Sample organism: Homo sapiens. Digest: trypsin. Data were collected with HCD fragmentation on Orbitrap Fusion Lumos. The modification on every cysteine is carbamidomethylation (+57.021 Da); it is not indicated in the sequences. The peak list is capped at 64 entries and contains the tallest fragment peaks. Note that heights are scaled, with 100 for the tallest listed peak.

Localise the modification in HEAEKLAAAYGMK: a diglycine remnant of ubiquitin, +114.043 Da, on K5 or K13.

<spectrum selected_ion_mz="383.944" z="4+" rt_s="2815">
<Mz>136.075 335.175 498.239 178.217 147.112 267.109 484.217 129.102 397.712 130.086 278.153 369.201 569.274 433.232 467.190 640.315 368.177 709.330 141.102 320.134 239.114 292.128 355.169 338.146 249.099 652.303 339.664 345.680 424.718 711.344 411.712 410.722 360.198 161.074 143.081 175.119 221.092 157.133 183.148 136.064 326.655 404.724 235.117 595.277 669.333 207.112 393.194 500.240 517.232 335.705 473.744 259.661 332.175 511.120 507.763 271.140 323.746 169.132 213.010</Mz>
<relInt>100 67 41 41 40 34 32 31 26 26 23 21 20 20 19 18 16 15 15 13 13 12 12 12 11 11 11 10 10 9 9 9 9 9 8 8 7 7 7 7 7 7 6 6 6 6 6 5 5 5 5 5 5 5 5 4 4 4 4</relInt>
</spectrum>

The site that agrees with y1 at 147.112, y3 at 335.175 and y4 at 498.239 is K5 and not K13. The site is K5, that is, HEAEK[GG]LAAAYGMK.

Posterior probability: 0.99
Peak labels:
mz,ion
129.102,y1-H2O
130.086,y1-NH3
136.075,imm. Y
143.081,internal AA
147.112,y1
221.092,internal YG
239.114,a2
249.099,b2-H2O
267.109,b2
278.153,y2
292.128,internal AYG
320.134,b3-H2O
335.175,y3
338.146,b3
355.169,b5++
411.712,b6++
467.190,b4
473.744,b8-H2O++
498.239,y4
569.274,y5
640.315,y6
709.330,b5
711.344,y7